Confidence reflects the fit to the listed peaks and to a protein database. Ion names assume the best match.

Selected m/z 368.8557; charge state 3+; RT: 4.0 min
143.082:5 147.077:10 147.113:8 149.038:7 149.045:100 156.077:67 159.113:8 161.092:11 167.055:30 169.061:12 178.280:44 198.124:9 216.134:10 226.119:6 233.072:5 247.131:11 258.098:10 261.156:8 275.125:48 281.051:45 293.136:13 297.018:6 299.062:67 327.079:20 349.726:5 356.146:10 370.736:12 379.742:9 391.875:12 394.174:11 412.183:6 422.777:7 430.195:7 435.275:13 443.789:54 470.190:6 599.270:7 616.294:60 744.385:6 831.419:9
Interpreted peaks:
- 147.113: y1
- 261.156: y2
- 616.294: y5
- 744.385: y6
- 831.419: y7
- 599.270: y5-NH3
- 159.113: a2
Peptide call: VSSSKPEENK (prob. 0.90)
PTMs: none; Monoisotopic mass: 1103.5459 Da; Share of listed intensity explained: 13%; Bonds covered: 5 of 9; Measured neutral mass: 1103.545 Da; Order not shown by the fragments: V1-S3, P6-E8

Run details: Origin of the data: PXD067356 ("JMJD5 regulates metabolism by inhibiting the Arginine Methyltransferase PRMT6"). Species in the dataset: Homo sapiens and Mus musculus. Proteolysis was carried out with trypsin. Measured on Orbitrap Fusion Lumos (HCD).